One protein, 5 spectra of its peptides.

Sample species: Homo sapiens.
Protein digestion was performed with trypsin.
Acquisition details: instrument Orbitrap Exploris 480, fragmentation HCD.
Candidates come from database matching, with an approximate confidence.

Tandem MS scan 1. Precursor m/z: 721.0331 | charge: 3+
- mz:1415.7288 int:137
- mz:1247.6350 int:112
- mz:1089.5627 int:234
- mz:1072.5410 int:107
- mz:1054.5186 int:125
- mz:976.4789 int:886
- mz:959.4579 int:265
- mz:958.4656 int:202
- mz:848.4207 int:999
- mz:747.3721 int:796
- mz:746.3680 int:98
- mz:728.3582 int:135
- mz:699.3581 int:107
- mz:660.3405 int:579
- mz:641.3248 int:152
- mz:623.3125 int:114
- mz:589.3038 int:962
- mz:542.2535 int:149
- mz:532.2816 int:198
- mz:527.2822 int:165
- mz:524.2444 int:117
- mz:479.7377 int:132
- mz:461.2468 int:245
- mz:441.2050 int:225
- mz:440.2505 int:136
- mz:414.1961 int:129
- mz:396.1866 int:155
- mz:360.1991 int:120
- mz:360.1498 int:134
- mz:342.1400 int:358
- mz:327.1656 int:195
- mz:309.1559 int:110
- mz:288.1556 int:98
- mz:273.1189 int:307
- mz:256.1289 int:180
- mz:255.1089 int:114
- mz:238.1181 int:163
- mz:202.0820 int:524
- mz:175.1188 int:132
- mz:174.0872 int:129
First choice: NSASVTVSPASAIQTSAGATANR, 0.99
Peaks accounted for: 848.4207 y9+, 589.3038 y6+, 976.4789 y10+, 747.3721 y8+, 660.3405 y7+, 202.0820 b2+, 342.1400 b4-H2O+, 273.1189 b3+, 959.4579 y10-NH3+, 461.2468 y4+, 1089.5627 y11+, 441.2050 b5-H2O+, 958.4656 y10-H2O+, 532.2816 y5+, 327.1656 PASA internal, 256.1289 SPA internal, 238.1181 SPA-H2O internal, 641.3248 b7-H2O+, 542.2535 b6-H2O+, 1415.7288 y15+, 440.2505 PASAI internal, 728.3582 b8-H2O+, 360.1498 b4+, 479.7377 y10-H2O++, 175.1188 y1+, 174.0872 a2+, 1054.5186 b12-H2O+, 360.1991 y3+, 255.1089 b3-H2O+, 1247.6350 y13+, 699.3581 y15-H2O++, 288.1556 SVT internal, 746.3680 b8+

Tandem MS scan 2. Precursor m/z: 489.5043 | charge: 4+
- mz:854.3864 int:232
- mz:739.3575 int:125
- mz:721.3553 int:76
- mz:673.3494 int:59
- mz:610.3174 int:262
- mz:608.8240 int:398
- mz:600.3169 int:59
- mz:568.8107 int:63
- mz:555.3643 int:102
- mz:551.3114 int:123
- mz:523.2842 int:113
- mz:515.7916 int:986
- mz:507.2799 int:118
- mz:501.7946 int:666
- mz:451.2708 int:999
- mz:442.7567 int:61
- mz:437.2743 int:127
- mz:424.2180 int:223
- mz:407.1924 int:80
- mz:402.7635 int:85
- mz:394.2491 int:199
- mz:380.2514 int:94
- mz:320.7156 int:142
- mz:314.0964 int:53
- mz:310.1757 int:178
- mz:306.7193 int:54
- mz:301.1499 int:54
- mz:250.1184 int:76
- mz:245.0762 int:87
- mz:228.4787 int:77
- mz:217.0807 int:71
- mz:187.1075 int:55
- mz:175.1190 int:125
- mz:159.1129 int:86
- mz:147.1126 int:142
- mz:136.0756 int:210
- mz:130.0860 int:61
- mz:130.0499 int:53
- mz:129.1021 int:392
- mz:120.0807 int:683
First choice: RRLITFNEADESVNYK, 0.99
Peaks accounted for: 451.2708 b7++, 515.7916 b8++, 120.0807 imm F, 608.8240 b10++, 129.1021 y1-H2O+, 610.3174 y5+, 854.3864 y7+, 424.2180 y3+, 136.0756 imm Y, 394.2491 b6++, 310.1757 y2+, 320.7156 b5++, 147.1126 y1+, 739.3575 y6+, 551.3114 b9++, 507.2799 b8-NH3++, 523.2842 y4+, 245.0762 DE internal, 159.1129 SV-CO internal, 407.1924 y3-NH3+, 721.3553 y6-H2O+, 217.0807 ES internal, 442.7567 b7-NH3++, 130.0860 y1-NH3+, 673.3494 b11++, 187.1075 SV internal, 301.1499 SVN internal

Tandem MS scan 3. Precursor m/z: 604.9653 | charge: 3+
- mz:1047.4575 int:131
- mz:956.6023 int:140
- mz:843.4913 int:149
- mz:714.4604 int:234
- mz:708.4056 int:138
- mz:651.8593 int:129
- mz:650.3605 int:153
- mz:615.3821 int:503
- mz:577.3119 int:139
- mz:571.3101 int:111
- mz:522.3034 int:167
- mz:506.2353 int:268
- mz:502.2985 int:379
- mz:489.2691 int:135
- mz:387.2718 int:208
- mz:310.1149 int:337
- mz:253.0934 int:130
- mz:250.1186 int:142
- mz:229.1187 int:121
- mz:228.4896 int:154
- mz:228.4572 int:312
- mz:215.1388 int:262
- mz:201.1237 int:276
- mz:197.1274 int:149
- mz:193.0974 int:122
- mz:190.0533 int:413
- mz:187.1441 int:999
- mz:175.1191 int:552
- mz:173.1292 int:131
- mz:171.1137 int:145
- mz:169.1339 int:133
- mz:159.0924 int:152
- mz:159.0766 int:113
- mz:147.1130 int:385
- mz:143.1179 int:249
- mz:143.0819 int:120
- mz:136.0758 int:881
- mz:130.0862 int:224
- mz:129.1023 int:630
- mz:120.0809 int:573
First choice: (+42.01)-M(+15.99)EGHKAEEEVLDVLR, 0.99
Peaks accounted for: 175.1191 y1+, 615.3821 y5+, 190.0533 b1+, 502.2985 y4+, 387.2718 y3+, 843.4913 y7+

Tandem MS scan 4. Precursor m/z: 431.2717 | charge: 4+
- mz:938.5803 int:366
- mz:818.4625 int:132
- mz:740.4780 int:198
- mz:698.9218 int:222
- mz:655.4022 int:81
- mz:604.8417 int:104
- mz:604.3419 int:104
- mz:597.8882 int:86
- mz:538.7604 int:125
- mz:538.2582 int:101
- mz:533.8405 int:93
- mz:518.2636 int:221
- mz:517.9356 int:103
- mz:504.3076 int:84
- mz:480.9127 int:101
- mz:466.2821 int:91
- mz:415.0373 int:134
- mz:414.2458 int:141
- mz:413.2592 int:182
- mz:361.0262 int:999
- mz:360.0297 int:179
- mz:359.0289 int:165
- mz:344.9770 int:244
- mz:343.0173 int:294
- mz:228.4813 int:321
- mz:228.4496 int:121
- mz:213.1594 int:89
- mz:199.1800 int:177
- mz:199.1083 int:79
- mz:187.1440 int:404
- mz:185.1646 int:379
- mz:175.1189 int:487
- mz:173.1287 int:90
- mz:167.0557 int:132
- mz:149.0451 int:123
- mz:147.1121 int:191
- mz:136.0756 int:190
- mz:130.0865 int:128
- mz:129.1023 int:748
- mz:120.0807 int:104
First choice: VLLSDKKPTPQRVIK, 0.99
Peaks accounted for: 129.1023 y1-H2O+, 185.1646 a2+, 938.5803 y8+, 698.9218 y12++, 740.4780 y6+, 147.1121 y1+, 130.0865 y1-NH3+, 533.8405 y9++, 466.2821 y12+++, 213.1594 b2+, 597.8882 y10++, 655.4022 y11++

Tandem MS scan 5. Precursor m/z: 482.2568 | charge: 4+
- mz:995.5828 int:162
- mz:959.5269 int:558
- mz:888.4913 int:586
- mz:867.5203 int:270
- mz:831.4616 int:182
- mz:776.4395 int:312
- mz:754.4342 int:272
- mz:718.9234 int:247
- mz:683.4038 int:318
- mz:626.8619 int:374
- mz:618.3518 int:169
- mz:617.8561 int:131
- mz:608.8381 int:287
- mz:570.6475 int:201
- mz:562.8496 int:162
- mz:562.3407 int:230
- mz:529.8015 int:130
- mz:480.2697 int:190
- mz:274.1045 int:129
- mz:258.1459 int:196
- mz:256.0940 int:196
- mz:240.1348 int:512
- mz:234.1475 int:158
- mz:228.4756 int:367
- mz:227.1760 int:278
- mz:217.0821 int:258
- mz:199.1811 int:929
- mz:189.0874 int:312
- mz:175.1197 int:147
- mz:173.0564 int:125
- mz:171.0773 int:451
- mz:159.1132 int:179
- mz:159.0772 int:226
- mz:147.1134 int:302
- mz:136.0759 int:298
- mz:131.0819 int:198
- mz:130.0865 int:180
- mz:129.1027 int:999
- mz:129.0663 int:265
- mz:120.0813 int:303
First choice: TDGTDAIEKQLGGRIHSK, 0.99
Peaks accounted for: 129.1027 y1-H2O+, 626.8619 y11++, 683.4038 y12++, 776.4395 y14++, 189.0874 a2+, 147.1134 y1+, 754.4342 y7+, 867.5203 y8+, 217.0821 b2+, 718.9234 y13++, 562.3407 y10++, 570.6475 y16+++, 256.0940 b3-H2O+, 130.0865 y1-NH3+, 618.3518 y11-NH3++, 995.5828 y9+, 234.1475 y2+, 617.8561 y11-H2O++, 274.1045 b3+

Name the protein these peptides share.
BTB/POZ domain-containing protein KCTD18 (KCTD18, Q6PI47).

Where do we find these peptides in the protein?
MEGHKAEEEVLDVLR (1-15), TDGTDAIEKQLGGRIHSK (167-184), RRLITFNEADESVNYK (255-270), NSASVTVSPASAIQTSAGATANR (291-313), VLLSDKKPTPQRVIK (364-378).

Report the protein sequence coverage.
Sequence coverage: 87/426 residues, 20%.